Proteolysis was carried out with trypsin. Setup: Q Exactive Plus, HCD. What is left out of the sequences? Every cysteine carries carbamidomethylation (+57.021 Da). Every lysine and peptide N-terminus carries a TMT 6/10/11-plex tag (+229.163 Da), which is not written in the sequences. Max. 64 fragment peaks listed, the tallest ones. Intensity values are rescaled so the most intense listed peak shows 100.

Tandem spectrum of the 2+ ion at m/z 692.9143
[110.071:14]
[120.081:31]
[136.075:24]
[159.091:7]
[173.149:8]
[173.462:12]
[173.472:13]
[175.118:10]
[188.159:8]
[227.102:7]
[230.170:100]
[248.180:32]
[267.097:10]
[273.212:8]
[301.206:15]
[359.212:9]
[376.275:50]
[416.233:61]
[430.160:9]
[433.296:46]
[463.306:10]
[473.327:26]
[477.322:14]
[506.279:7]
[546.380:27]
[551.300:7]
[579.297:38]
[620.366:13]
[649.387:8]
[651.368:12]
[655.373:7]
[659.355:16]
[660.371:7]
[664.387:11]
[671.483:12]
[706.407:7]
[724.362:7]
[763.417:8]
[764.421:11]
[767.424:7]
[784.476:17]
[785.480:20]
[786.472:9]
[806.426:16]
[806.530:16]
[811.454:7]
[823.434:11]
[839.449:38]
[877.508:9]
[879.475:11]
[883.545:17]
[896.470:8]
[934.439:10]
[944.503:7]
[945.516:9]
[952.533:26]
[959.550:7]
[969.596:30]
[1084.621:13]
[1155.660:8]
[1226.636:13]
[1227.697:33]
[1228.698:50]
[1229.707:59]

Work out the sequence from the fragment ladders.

Precursor record: m/z 692.9143 | charge 2+ | neutral mass 1383.814 Da.

y series, C-terminal end first, starting from the mass of water plus a proton (19.018):
y1 376.275: +357.257 = K(+229.16)
y2 433.296: +57.021 = G
y3 546.380: +113.084 = L/I
y5 806.530: +260.150 = maybe F + L/I; order not shown
y6 969.596: +163.066 = Y
y7 1084.621: +115.025 = D
The whole peptide (MH+) lies 300.20 above the last y ion, matching A with the terminal +229.16

Reading the b ions from the N-terminus, with a proton (1.007) as the start:
b1 301.206: +300.199 = A with the terminal +229.16
b2 416.233: +115.027 = D
b3 579.297: +163.064 = Y
b5 839.449: +260.152 = maybe F + L/I; order not shown
b6 952.533: +113.084 = L/I
Remaining mass between the last b ion and MH+ - H2O: 414.28 = maybe G + K(+229.16); order not shown

That gives ADY[260.152]LGK; these steps do not settle the rest. Any L could be I.

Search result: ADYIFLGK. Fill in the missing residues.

260.152: IF, 260.152 by calculation
Peptide mass: 1383.817 Da (calculated).

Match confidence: 99%
Assignments: 376.275 (y(1) +K); 433.296 (y(2) +G); 546.380 (y(3) +L); 806.530 (y(5) +IF); 969.596 (y(6) +Y); 1084.621 (y(7) +D); 301.206 (b(1) +A); 416.233 (b(2) +D); 579.297 (b(3) +Y); 839.449 (b(5) +IF); 952.533 (b(6) +L); 273.212 (a(1)); 551.300 (a(3)); 811.454 (a(5)); 120.081 (immonium F); 136.075 (immonium Y); 230.170 (tag ion)